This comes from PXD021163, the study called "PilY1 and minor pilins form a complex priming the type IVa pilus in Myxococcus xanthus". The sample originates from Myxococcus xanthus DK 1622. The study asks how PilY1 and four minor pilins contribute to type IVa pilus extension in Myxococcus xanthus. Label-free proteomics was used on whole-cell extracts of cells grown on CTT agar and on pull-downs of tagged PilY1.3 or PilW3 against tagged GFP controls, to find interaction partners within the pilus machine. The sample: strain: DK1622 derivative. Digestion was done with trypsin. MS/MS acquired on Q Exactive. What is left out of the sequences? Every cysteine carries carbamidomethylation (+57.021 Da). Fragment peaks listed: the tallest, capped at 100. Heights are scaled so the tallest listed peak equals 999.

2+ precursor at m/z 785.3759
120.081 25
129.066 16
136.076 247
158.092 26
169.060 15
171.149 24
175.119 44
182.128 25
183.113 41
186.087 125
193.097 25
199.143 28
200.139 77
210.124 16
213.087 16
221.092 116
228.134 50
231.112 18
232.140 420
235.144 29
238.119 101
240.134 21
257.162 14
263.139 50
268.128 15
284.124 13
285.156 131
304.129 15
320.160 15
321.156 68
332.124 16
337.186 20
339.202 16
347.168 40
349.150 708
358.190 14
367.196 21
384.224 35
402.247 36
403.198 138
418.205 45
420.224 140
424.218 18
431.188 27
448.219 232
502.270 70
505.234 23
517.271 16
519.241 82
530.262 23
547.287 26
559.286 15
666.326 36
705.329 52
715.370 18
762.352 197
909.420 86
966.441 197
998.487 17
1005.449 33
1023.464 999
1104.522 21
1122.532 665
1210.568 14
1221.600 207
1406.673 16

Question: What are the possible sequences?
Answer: YGQVVGGFGWTADGR
Chance of being right: 0.99

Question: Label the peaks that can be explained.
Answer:
175.119  y1
232.140  y2
347.168  y3
418.205  y4
705.329  y6
762.352  y7
909.420  y8
966.441  y9
1023.464  y10
1122.532  y11
1221.600  y12
1406.673  y14
221.092  b2
349.150  b3
448.219  b4
547.287  b5
158.092  y1-NH3
1005.449  y10-H2O
1104.522  y11-H2O
666.326  y13-H2O^2
332.124  b3-NH3
431.188  b4-NH3
530.262  b5-NH3
193.097  a2
321.156  a3
420.224  a4
171.149  internal-VV-CO
186.087  internal-GQ
199.143  internal-VV
200.139  internal-QV-CO
228.134  internal-QV
285.156  internal-GQV
384.224  internal-GQVV
120.081  imm F
136.076  imm Y

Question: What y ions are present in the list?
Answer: y1, y2, y3, y4, y6, y7, y8, y9, y10, y11, y12 and y14.

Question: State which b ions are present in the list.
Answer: b2, b3, b4 and b5.